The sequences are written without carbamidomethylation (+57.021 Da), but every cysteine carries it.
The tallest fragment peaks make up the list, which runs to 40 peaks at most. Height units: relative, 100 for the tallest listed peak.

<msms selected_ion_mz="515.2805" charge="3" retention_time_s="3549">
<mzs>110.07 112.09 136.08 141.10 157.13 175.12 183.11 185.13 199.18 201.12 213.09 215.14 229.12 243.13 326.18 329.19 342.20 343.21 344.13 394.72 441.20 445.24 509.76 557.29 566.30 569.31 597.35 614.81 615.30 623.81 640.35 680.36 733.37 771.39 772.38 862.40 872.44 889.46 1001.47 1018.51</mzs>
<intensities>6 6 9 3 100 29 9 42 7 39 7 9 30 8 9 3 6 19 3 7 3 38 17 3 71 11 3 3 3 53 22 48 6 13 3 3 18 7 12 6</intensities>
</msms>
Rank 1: ALLDLETMASRPAR [very high]
Elemental formula: C65H114N20O21S; Error: +0.6 ppm; Matched intensity: 91%; Precursor neutral mass: 1542.820 Da
Fragment ions:
| m/z | ion |
|---|---|
| 157.13 | a2+ |
| 566.30 | y10++ |
| 623.81 | y11++ |
| 680.36 | y12++ |
| 185.13 | b2+ |
| 201.12 | internal-LD-CO |
| 445.24 | y8++ |
| 229.12 | internal-LD |
| 175.12 | y1+ |
| 640.35 | y6-NH3+ |
| 343.21 | y3+ |
| 872.44 | y8-NH3+ |
| 509.76 | y9++ |
| 771.39 | y7-NH3+ |
| 1001.47 | y9-NH3+ |
| 569.31 | y5-NH3+ |
| 326.18 | y3-NH3+ |
| 215.14 | internal-LE-CO |
| 243.13 | internal-LE |
| 889.46 | y8+ |
| 394.72 | y7++ |
| 342.20 | internal-LLD |
| 112.09 | imm R-NH3 |
| 1018.51 | y9+ |
| 614.81 | y11-H2O++ |
| 557.29 | y10-H2O++ |
| 615.30 | y11-NH3++ |
| 329.19 | y6++ |

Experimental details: The sample originates from Hyphomicrobium sp. MC8b. Proteins were digested with trypsin. Spectra were acquired on Q Exactive HF.